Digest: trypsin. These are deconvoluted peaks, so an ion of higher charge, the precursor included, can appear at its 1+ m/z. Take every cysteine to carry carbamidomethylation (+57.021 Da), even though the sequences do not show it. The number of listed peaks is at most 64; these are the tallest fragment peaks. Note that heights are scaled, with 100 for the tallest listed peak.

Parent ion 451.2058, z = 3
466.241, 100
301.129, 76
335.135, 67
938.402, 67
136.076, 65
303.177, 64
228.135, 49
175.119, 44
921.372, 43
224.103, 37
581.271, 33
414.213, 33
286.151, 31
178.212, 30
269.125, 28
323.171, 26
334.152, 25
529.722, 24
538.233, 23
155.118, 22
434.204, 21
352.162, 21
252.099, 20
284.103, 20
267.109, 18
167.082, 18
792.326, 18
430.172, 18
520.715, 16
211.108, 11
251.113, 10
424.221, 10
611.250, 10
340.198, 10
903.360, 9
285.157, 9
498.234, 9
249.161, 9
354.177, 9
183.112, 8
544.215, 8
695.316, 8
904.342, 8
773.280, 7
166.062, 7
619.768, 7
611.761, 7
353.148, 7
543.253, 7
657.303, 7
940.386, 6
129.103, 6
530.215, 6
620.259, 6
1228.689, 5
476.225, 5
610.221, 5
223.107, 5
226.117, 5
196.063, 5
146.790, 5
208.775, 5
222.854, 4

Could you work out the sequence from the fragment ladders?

Precursor m/z 451.2058 at 3+ works out to 1350.596 Da neutral mass.

y-ion series, C-terminus onward, starting at 19.018 (water plus a proton):
y1 175.119: +156.101 = R
y2 303.177: +128.058 = Q
y3 466.241: +163.064 = Y
y4 581.271: +115.030 = D
y5 695.316: +114.045 = N
y7 938.402: +243.086 = tentatively D + Q, or E + N, or G + W, order unknown
MH+ exceeds the last y ion by 413.20, corresponding to an unread stretch

b series | from N-terminus | start H+ (1.007):
b 414.213: +413.206 = an unread stretch
b 543.253: +129.040 = E
b 657.303: +114.050 = N

From these steps alone: <gap 413.206>ENNDYQR.

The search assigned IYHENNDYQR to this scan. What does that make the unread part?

IYH weighs 413.206, for the gap of 413.206.
Total: 1350.595 Da calculated, 1350.596 Da from the precursor.

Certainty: near certain, 99%
Fragment assignments: 136.08 = Y immonium | 175.12 = y1 | 249.16 = a2 | 267.11 = int HE | 286.15 = y2-NH3 | 301.13 = int YH | 303.18 = y2 | 414.21 = b3 | 430.17 = int YHE | 466.24 = y3 | 529.72 = y8-NH3++ | 538.23 = y8++ | 543.25 = b4 | 544.22 = int YHEN | 581.27 = y4 | 611.25 = y9-NH3++ | 619.77 = y9++ | 657.30 = b5 | 695.32 = y5 | 792.33 = y6-NH3 | 921.37 = y7-NH3 | 938.40 = y7